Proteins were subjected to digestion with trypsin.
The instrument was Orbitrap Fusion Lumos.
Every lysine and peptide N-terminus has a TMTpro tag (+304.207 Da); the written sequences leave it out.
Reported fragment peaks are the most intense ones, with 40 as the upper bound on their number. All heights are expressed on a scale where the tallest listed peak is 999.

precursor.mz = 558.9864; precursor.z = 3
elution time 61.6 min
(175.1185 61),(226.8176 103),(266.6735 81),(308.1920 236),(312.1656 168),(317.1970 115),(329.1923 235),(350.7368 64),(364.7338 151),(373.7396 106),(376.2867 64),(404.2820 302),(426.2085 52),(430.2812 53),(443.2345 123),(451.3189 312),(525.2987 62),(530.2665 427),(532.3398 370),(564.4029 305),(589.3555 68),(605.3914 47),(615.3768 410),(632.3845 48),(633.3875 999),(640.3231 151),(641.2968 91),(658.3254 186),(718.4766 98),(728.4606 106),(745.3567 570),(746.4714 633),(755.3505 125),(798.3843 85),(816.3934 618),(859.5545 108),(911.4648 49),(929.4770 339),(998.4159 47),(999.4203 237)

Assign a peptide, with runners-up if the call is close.
VQTLLASQSNPGR, 99%

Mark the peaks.
175.1185  y1+
329.1923  y3+
443.2345  y4+
530.2665  y5+
658.3254  y6+
745.3567  y7+
816.3934  y8+
929.4770  y9+
404.2820  b1+
532.3398  b2+
633.3875  b3+
746.4714  b4+
859.5545  b5+
312.1656  y3-NH3+
426.2085  y4-NH3+
641.2968  y6-NH3+
798.3843  y8-H2O+
911.4648  y9-H2O+
615.3768  b3-H2O+
728.4606  b4-H2O+
376.2867  a1+
605.3914  a3+
718.4766  a4+

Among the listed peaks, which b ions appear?
b1, b2, b3, b4 and b5.

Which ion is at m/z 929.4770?
That's y9+ at m/z 929.4770, in other words the last 9 residues (LASQSNPGR), charge 1+.

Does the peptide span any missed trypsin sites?
None were missed.